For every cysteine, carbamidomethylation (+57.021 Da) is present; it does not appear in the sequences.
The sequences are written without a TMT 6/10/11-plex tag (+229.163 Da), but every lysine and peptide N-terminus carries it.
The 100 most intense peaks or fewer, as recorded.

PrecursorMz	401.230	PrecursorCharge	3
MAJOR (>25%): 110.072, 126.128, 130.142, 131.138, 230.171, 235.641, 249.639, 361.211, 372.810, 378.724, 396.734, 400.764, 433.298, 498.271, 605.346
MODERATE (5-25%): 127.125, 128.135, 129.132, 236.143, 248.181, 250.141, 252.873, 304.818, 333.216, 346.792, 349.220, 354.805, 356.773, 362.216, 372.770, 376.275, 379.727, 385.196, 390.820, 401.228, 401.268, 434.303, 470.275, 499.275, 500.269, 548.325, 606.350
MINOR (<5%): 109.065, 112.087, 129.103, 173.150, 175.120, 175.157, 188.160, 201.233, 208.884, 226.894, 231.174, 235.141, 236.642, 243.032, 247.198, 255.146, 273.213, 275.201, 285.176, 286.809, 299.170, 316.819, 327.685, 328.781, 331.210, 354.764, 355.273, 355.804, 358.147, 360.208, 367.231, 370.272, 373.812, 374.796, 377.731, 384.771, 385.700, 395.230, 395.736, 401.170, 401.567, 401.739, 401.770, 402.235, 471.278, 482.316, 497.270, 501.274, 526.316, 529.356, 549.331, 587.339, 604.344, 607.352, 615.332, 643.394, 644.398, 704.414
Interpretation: MHVGDGK 99%
Molecular formula: C46[13C]8H90N12[15N]2O14S | Theoretical neutral mass: 1200.6691 Da | Matched intensity: 61% | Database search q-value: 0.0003
Ion assignments: 376.275 is y1 | 433.298 is y2 | 548.325 is y3 | 605.346 is y4 | 704.414 is y5 | 361.211 is b1 | 498.271 is b2 | 249.639 is b2^2 | 299.170 is b3^2 | 327.685 is b4^2 | 385.196 is b5^2 | 587.339 is y4-18 | 333.216 is a1 | 470.275 is a2 | 395.230 is precursor-18^3 | 401.228 is precursor^3 | 110.072 is imm. H | 230.171 is cleaved tag | 126.128 is reporter | 127.125 is reporter | 128.135 is reporter | 129.132 is reporter | 130.142 is reporter | 131.138 is reporter | 231.174 is cleaved tag+i | 250.141 is b2^2+i | 362.216 is b1+i | 385.700 is b5^2+i | 434.303 is y2+i | 471.278 is a2+i | 499.275 is b2+i | 549.331 is y3+i | 606.350 is y4+i | 607.352 is y4+2i

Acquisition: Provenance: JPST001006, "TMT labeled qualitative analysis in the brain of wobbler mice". The sample was sourced from Mus musculus. The study compares brain proteomes of wobbler mice, a model of amyotrophic lateral sclerosis (ALS), with wild-type littermates. Samples were TMT-labelled, pooled and fractionated at high pH; each run is one fraction of the pooled mixture. Brain proteins digested, TMT-labelled, pooled, high-pH reversed-phase fractionated; LC-MS/MS on Q Exactive. Sample conditions: material: brain; tmt mix: wobbler and wild type; fraction: 12. Proteins were cut into peptides with trypsin. Measured on Q Exactive.